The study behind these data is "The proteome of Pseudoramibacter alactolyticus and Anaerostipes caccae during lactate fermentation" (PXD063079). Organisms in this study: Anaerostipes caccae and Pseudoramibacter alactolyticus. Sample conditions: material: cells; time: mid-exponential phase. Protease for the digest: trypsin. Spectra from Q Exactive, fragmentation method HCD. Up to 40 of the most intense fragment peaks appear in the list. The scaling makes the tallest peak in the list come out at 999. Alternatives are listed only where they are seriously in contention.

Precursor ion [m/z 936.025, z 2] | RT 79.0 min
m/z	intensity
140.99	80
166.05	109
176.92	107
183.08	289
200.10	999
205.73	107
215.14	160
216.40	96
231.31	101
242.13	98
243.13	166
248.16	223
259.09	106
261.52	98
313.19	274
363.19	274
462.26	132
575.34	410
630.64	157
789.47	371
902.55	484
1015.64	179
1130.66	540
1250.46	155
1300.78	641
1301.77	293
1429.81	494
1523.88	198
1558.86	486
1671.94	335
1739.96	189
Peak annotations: b2 = 200.10, y12 = 1300.78, y10 = 1130.66, y13 = 1429.81, y14 = 1558.86, y8 = 902.55, y5 = 575.34, y7 = 789.47, y15 = 1671.94, b2-NH3 = 183.08, b3 = 313.19, y3 = 363.19, y2 = 248.16, y9 = 1015.64, int(LE) = 243.13, int(LT) = 215.14, y4 = 462.26, int(EE) = 259.09
Ranked matches: {"AQLEEGLDILTLLVDTK": "99%"}
Chemical formula: C83H143N19O29 | Matched intensity: 79% | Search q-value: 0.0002 | Protein match: Tyrosine--tRNA ligase (tyrS, B0ME17) | Protein positions: 336-352